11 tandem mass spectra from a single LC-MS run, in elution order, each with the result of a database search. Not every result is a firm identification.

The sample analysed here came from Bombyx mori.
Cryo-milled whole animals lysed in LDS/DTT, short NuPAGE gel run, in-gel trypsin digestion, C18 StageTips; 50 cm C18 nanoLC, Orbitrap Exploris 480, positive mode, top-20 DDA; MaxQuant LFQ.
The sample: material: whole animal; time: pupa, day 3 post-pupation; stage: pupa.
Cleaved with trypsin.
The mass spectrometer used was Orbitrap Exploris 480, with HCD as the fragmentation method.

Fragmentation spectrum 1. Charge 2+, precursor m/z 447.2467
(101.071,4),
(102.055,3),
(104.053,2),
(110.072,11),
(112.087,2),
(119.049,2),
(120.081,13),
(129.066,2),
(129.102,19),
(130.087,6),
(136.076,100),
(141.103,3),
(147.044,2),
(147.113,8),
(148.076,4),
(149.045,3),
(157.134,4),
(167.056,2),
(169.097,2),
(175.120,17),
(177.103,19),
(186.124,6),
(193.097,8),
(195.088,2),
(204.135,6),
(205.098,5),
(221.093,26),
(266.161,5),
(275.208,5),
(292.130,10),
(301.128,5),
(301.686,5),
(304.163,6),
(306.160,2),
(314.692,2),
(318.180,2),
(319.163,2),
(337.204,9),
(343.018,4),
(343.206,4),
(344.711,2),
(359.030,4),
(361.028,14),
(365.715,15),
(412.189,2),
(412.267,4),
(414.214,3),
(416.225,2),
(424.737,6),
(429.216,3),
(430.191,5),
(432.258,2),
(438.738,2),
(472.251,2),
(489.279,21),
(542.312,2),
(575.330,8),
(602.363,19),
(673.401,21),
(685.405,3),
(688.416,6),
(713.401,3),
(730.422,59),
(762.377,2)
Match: unidentified

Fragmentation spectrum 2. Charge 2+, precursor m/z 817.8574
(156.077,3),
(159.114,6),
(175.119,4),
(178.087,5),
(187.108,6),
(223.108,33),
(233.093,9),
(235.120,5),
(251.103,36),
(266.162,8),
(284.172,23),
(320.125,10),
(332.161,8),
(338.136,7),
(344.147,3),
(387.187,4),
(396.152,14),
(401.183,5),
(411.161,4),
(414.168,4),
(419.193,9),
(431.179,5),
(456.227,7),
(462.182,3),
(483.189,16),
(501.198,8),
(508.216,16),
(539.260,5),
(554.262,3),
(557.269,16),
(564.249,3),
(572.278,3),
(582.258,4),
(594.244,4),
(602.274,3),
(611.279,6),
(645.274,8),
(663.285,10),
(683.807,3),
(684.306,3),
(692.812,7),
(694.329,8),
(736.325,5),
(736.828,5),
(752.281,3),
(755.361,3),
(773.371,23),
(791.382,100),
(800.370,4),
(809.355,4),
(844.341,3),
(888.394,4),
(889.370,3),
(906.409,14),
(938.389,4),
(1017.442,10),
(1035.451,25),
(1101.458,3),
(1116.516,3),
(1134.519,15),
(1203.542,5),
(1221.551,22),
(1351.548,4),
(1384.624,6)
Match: YSYSVEDPHTGDHK (high, 99%)
Fragment annotation:
ion	m/z
int. SV-CO	159.114
int. SV	187.108
a2	223.108
b2-H2O	233.093
int. PH	235.120
b2	251.103
y2-H2O	266.162
y2	284.172
int. SYS-H2O	320.125
int. SYS	338.136
int. VED	344.147
y7-H2O++	387.187
b3-H2O	396.152
int. HTGD	411.161
b3	414.168
int. SVED	431.179
b4-H2O	483.189
b4	501.198
int. PHTGD	508.216
y5-H2O	539.260
y5	557.269
b5-H2O	582.258
y11-H2O++	602.274
y11++	611.279
int. PHTGDH	645.274
y12-H2O++	683.807
y12-H2O++ isotope	684.306
y12++	692.812
y6	694.329
y13++	736.325
y13++ isotope	736.828
y7-H2O	773.371
y7	791.382
b7	844.341
y8-H2O	888.394
y8	906.409
y9-H2O	1017.442
y9	1035.451
y10-H2O	1116.516
y10	1134.519
y11-H2O	1203.542
y11	1221.551
b12	1351.548
y12	1384.624

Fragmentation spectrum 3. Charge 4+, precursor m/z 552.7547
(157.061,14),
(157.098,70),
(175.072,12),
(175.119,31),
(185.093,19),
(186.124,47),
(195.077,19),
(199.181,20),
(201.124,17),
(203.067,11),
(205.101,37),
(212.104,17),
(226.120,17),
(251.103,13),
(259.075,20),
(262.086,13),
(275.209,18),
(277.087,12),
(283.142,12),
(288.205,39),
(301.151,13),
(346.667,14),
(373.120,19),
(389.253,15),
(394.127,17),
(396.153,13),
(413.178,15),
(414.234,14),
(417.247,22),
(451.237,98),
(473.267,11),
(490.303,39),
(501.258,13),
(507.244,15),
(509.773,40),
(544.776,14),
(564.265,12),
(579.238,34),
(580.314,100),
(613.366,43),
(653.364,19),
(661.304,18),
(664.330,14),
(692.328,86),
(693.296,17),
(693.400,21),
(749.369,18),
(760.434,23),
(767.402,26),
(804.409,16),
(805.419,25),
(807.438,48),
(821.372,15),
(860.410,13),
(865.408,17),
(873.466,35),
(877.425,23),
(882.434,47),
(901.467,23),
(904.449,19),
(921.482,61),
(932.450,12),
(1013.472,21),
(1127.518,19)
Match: IGKDYDIEM[Oxidation]NMDNYTNKK (high, 99%)
Fragment annotation:
ion	m/z
y2	275.209
int. GKD	301.151
b6++	346.667
y3	389.253
int. DYD	394.127
b4	414.234
y4-NH3	473.267
y4	490.303
y8++	507.244
y9++	564.265
y5	653.364
a6	664.330
b6	692.328
y11-H2O++	693.296
y6	767.402
b7	805.419
y7-NH3	865.408
y7	882.434
y8	1013.472
y9	1127.518

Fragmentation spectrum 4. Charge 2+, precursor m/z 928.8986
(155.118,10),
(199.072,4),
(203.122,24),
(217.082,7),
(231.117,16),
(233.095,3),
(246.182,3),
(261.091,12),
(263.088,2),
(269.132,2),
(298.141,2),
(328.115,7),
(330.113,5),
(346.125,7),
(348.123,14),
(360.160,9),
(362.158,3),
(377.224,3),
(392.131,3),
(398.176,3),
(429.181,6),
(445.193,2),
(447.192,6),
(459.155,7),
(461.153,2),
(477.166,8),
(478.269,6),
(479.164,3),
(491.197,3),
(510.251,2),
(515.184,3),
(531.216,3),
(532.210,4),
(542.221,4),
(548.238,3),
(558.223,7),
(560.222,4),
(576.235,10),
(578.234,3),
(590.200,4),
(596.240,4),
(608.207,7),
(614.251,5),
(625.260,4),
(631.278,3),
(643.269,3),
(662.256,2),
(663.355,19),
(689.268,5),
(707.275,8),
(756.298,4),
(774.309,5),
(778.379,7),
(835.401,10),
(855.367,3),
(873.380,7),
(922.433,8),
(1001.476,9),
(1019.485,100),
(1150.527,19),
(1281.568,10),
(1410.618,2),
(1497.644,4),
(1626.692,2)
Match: VMESEMMPSGDGQTMVK (high, 99%)
Fragment annotation:
ion	m/z
int. ES-H2O	199.072
a2	203.122
int. ES	217.082
b2	231.117
int. TM	233.095
y2	246.182
int. ME	261.091
int. MM	263.088
int. ESE-H2O	328.115
int. MES-H2O	330.113
int. ESE	346.125
int. MES	348.123
b3	360.160
y3	377.224
int. EMM	392.131
b4-H2O	429.181
b4	447.192
int. MESE	477.166
y4	478.269
int. SEMM	479.164
y10++	510.251
int. PSGDGQ	542.221
a5	548.238
b5-H2O	558.223
b5	576.235
y6	663.355
b6-H2O	689.268
b6	707.275
y7	778.379
y8	835.401
y9	922.433
y10-H2O	1001.476
y10	1019.485
y11	1150.527
y12	1281.568
y13	1410.618
y14	1497.644
y15	1626.692

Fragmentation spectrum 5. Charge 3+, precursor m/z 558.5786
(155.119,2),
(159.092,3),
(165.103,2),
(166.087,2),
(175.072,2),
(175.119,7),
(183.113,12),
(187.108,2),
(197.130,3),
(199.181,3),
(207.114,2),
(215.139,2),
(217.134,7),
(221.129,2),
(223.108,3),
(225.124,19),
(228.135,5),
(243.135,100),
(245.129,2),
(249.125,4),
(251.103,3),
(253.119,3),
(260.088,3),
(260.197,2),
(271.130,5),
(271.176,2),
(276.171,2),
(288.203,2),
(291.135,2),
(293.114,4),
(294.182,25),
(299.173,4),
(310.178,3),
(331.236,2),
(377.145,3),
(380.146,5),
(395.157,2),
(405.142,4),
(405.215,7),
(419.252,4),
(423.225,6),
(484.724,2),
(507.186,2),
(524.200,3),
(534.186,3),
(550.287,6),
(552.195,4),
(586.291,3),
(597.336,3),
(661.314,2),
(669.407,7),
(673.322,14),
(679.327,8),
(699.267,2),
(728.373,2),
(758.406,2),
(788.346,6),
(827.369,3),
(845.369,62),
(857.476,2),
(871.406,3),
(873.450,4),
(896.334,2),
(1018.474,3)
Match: MKQMM[Oxidation]DDVEMMIR (low, 40%); or MKQM[Oxidation]MDDVEMMIR (very low, 35%); or M[Oxidation]KQMMDDVEMMIR (very low, 20%)
The peaks do not settle the modification site.
Fragment annotation under the best match:
ion	m/z
y1	175.119
y2-NH3	271.176
y2	288.203
y4	550.287
y5-H2O	661.314
y5	679.327
b7	896.334

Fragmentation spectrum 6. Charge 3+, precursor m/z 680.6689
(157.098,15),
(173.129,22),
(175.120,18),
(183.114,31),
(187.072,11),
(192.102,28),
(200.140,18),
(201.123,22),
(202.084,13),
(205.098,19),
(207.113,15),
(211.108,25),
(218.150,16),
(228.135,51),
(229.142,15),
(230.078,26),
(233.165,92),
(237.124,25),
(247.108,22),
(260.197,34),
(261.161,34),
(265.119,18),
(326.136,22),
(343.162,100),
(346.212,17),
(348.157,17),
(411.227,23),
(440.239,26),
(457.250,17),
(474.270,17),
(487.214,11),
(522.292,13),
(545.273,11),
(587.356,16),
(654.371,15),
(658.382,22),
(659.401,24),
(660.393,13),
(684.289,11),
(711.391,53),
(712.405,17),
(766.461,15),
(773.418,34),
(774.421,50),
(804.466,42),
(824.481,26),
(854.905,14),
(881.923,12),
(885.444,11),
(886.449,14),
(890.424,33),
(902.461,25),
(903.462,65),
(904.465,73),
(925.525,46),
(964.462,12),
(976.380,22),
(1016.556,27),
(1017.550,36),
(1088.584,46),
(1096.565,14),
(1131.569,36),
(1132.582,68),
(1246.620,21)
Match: LFAGTMGHEYEPGKFDLK (fairly high, 90%)
Fragment annotation:
ion	m/z
a2	233.165
y2	260.197
b2	261.161
y4	522.292
y7	804.466
y15++	854.905
y16-NH3++	881.923
y16++	890.424
y9	1096.565
Further peaks fit a co-eluting peptide: LNDLEDALQQAK, charge 2, m/z 679.35; its peaks: y2 218.150, b2 228.135, b3 343.162, y3 346.212, y4 474.270, y5 587.356, y7 773.418, y8 902.461

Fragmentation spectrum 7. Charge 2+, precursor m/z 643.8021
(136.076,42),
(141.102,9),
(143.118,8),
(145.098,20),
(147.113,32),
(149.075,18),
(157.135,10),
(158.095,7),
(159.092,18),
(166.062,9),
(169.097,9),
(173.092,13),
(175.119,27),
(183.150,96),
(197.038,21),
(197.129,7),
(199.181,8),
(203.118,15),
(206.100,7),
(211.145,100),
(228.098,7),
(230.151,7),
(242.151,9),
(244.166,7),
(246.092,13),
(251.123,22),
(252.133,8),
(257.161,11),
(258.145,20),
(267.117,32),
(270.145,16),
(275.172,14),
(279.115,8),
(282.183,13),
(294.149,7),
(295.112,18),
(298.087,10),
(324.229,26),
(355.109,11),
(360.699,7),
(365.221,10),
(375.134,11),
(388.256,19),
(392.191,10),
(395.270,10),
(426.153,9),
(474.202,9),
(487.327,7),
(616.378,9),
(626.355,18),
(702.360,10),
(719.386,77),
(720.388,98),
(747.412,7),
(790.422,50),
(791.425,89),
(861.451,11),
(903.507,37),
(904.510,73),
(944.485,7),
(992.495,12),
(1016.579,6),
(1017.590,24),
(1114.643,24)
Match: M[Oxidation]FMNMEVLQK (fairly high, 90%)
Fragment annotation:
ion	m/z
y1	147.113
y2-H2O	257.161
y2-NH3	258.145
a2	267.117
y2	275.172
b2	295.112
y3	388.256
b3	426.153
y4	487.327
y6	747.412
y7	861.451
y8	992.495

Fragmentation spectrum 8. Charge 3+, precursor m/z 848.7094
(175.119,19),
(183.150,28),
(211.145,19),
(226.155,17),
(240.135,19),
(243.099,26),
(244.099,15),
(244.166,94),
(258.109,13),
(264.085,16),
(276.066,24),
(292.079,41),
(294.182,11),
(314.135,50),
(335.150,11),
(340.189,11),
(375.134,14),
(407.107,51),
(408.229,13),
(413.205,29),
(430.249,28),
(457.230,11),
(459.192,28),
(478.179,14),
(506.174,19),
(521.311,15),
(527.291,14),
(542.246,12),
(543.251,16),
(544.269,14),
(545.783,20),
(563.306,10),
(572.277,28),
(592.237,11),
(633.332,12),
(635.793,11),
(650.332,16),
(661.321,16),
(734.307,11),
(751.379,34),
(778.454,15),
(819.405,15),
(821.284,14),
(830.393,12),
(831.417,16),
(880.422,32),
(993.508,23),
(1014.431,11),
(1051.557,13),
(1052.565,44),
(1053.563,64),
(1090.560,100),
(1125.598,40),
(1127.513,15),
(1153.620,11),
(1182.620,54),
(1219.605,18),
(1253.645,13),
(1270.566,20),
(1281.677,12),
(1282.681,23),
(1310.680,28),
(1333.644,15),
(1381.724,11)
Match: MC[Carbamidomethyl]DVKPM[Oxidation]M[Oxidation]WNEPLETGYWPK (high, 99%)
Fragment annotation:
ion	m/z
y2-H2O	226.155
y2	244.166
a2	264.085
b2	292.079
int. EPL	340.189
int. C[Carbamidomethyl]DV	375.134
b3	407.107
y3	430.249
a4	478.179
b4	506.174
y9++	545.783
y5	650.332
int. PLETGY	661.321
y6	751.379
y7	880.422
y8	993.508
y9	1090.560
y10	1219.605
y11	1333.644

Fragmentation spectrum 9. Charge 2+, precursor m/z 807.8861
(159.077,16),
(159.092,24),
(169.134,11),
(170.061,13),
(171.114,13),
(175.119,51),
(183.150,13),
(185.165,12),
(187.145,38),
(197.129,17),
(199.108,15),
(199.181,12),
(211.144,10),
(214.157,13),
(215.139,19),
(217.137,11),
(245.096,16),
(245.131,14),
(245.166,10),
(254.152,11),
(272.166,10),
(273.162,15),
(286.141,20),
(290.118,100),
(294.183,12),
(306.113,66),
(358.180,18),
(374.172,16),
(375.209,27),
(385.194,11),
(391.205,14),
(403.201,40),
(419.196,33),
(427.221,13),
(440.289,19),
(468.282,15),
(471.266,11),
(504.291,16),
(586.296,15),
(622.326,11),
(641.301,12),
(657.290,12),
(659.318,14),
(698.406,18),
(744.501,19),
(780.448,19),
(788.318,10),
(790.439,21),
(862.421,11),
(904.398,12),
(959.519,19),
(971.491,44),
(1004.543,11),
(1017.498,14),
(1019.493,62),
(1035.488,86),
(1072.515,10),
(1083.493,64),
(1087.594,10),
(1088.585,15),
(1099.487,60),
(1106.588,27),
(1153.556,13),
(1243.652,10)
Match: TGMLLPTLDMTM[Oxidation]M[Oxidation]K (very low, 30%); or TGMLLPTLDM[Oxidation]TM[Oxidation]MK (very low, 30%); or TGMLLPTLDM[Oxidation]TMM[Oxidation]K (very low, 25%)
The peaks do not settle the modification site.
Fragment annotation under the best match:
ion	m/z
b2	159.077
b3	290.118
b4-H2O	385.194
b4	403.201
y9-CH4SO	1035.488
y9	1099.487

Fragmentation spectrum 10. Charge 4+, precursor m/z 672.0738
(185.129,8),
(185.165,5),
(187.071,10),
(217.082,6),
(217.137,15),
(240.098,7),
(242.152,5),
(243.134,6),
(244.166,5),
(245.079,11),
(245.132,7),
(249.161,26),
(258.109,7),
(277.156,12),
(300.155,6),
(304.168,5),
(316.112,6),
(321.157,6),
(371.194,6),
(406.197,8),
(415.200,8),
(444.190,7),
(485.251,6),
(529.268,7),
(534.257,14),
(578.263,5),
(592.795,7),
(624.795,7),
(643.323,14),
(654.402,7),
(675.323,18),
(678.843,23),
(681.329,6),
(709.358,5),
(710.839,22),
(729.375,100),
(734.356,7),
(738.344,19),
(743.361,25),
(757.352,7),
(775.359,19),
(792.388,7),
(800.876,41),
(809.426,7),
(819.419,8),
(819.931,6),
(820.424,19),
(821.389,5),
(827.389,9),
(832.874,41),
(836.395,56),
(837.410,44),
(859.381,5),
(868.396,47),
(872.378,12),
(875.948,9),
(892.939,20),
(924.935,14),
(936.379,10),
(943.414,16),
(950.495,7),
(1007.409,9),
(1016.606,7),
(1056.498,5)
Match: YLEQFGVIADEATTM[Oxidation]RDPFFYR (high, 99%)
Fragment annotation:
ion	m/z
int. IA	185.129
int. AD	187.071
int. DE-CO	217.082
int. EQ-H2O	240.098
y3++	243.134
int. DE	245.079
a2	249.161
int. EQ	258.109
b2	277.156
int. IAD	300.155
int. FGV	304.168
int. ADE	316.112
y2-NH3	321.157
int. LEQ	371.194
b3	406.197
y3	485.251
b4	534.257
y9-CH4SO++	592.795
y9++	624.795
y10-CH4SO++	643.323
y10++	675.323
y11-CH4SO++	678.843
b5	681.329
y11++	710.839
y5	729.375
b6	738.344
y12-CH4SO++	743.361
y12++	775.359
y13-CH4SO++	800.876
a7	809.426
y13++	832.874
y14-CH4SO++	836.395
b7	837.410
y14-H2O++	859.381
y14++	868.396
y15-CH4SO++	892.939
y15++	924.935
b8	950.495

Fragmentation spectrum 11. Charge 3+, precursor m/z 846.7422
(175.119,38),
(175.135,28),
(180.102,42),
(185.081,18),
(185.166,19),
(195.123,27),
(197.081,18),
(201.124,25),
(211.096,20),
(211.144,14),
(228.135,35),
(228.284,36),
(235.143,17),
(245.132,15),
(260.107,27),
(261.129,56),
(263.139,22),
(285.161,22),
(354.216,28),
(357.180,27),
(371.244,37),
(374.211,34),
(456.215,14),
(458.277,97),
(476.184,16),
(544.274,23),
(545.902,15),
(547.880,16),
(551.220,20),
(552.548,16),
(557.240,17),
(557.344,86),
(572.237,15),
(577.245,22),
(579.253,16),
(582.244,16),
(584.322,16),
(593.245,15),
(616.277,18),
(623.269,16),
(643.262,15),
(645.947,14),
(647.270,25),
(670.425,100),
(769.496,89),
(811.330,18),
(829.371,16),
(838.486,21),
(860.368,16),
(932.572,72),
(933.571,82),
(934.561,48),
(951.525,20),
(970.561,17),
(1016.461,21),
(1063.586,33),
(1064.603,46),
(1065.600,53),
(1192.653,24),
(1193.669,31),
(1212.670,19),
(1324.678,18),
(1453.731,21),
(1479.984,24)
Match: no reliable match